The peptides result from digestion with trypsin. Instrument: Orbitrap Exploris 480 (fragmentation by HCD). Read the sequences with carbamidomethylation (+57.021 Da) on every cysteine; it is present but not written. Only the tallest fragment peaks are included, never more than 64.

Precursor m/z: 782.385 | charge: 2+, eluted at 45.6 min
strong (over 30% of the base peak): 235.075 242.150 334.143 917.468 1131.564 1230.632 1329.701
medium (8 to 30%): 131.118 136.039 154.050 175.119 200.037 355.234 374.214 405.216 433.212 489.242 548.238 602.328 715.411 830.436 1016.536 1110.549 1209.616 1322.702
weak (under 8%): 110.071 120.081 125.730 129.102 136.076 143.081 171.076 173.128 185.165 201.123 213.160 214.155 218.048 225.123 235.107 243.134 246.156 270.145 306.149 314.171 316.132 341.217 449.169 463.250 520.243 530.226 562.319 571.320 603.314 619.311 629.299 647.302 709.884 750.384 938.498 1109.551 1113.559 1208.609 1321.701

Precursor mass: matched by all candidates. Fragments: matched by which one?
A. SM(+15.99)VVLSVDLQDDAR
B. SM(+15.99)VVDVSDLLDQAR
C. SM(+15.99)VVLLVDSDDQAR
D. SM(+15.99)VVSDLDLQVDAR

Answer: B
Per candidate, the matched b and y ions number 8 for A, 17 for B, 10 for C and 9 for D.

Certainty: very strong, 99%
Peaks accounted for: 171.076 b2-CH4SO; 175.119 y1; 235.075 b2; 246.156 y2; 270.145 b3-CH4SO; 306.149 a3; 314.171 VVD internal; 316.132 b3-H2O; 334.143 b3; 374.214 y3; 405.216 a4; 433.212 b4; 489.242 y4; 520.243 a5; 530.226 b5-H2O; 548.238 b5; 602.328 y5; 619.311 a6; 629.299 b6-H2O; 647.302 b6; 715.411 y6; 750.384 precursor-CH4SO++; 830.436 y7; 917.468 y8; 1016.536 y9; 1113.559 y10-H2O; 1131.564 y10; 1230.632 y11; 1329.701 y12